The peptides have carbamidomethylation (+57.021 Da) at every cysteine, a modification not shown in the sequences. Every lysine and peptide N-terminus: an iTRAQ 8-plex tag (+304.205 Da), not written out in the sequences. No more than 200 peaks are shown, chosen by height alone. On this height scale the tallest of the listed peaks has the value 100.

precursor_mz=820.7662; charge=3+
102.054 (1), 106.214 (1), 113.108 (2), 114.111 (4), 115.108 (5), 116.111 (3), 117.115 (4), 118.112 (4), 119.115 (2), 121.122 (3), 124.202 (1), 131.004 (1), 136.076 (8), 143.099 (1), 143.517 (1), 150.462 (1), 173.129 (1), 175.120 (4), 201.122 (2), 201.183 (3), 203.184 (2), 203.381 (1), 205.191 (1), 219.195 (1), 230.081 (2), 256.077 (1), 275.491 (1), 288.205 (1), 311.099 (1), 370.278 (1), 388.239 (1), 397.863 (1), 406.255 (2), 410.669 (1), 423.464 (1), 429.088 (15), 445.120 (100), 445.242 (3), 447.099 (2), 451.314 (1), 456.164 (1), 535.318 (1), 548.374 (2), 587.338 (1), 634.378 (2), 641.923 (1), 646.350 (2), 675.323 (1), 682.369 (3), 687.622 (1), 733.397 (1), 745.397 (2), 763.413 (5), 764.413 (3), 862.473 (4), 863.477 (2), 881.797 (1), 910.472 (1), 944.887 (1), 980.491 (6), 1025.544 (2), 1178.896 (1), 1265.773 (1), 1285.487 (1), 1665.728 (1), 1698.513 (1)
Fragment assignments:
175.12  y1 +R
646.35  y6
406.26  b1 +T
634.38  b3 +VE
763.41  b4 +E
862.47  b5 +V
1025.54  b6 +Y
745.40  b4-H2O
102.05  imm. E
136.08  imm. Y
113.11  tag reporter
114.11  tag reporter
115.11  tag reporter
116.11  tag reporter
117.12  tag reporter
118.11  tag reporter
119.12  tag reporter
121.12  tag reporter
764.41  b4 13C
863.48  b5 13C
Best hit: TVEEVYM(ox)LSIESLAEVTAR
Estimated confidence: probable, 90%
Modifications: oxidation on M7 | Chemical formula: C100[13C]7H178N25[15N]O37S | Calculated mass: 2459.2772 Da | Precursor error: -0.2 ppm | Explained intensity: 26% | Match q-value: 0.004 | Observed mass: 2459.277 Da | Residues the ladder does not order: V2-E3, M7-L13, A14-A18

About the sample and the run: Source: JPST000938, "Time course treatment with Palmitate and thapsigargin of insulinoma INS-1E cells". The sample was obtained from Rattus rattus. Experimental condition: material: INS-1E insulinoma cells; strain: INS-1E. The peptides come from proteins digested with trypsin. How were the spectra acquired? On LTQ Orbitrap Velos, using HCD.